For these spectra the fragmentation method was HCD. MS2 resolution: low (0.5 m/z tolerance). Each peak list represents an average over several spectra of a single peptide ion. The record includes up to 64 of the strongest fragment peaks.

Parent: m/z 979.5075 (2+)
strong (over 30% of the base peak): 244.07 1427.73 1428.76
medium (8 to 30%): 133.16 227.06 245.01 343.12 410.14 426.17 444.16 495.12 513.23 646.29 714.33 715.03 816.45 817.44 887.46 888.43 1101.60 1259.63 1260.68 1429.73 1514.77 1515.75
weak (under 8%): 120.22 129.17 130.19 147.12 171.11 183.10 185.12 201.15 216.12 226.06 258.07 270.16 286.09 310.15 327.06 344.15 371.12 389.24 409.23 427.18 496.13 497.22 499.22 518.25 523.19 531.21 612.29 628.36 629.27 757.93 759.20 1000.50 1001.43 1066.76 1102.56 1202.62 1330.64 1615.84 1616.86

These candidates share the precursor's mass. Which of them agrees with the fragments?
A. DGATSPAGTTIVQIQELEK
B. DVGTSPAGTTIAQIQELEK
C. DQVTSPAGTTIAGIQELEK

Option C.

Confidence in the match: 0.99
Peak assignments: [(147.12, "y1"), (389.24, "y3"), (518.25, "y4"), (646.29, "y5"), (816.45, "y7"), (887.46, "y8"), (1000.50, "y9"), (1101.60, "y10"), (1202.62, "y11"), (1259.63, "y12"), (1330.64, "y13"), (1427.73, "y14"), (714.33, "y14^2"), (1514.77, "y15"), (757.93, "y15^2"), (1615.84, "y16"), (244.07, "b2"), (343.12, "b3"), (444.16, "b4"), (531.21, "b5"), (129.17, "y1-H2O"), (258.07, "y2-H2O"), (371.12, "y3-H2O"), (629.27, "y5-NH3"), (226.06, "b2-H2O"), (227.06, "b2-NH3"), (426.17, "b4-H2O"), (513.23, "b5-H2O"), (216.12, "a2"), (817.44, "y7 13C"), (888.43, "y8 13C"), (1001.43, "y9 13C"), (1102.56, "y10 13C"), (1260.68, "y12 13C"), (1428.76, "y14 13C"), (1515.75, "y15 13C"), (1616.86, "y16 13C")]